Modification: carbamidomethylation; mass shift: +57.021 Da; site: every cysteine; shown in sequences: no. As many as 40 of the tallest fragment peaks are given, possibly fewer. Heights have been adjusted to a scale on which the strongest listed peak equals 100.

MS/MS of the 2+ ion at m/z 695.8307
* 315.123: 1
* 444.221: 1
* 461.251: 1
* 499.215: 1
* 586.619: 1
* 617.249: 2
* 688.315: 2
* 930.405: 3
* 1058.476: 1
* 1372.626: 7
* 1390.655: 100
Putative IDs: {"EDRSEVVDQWK": 0.90}
Modified residues: none; Elemental formula: C59H91N17O22; Calculated monoisotopic mass: 1389.6525 Da; Precursor error: -4.0 ppm; Explained intensity: 90%; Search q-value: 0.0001; Organism: Saccharomyces cerevisiae
Matched peaks: 444.221 [y3-NH3]; 461.251 [y3]; 617.249 [b5]; 930.405 [b8]; 1058.476 [b9]; 1390.655 [precursor]

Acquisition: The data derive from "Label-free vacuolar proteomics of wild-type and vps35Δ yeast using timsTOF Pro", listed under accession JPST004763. The sample derives from Saccharomyces cerevisiae. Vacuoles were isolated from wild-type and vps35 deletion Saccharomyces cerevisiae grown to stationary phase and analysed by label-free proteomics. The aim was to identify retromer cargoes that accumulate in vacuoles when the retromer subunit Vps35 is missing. Proteolysis: trypsin. Spectra from timsTOF Pro.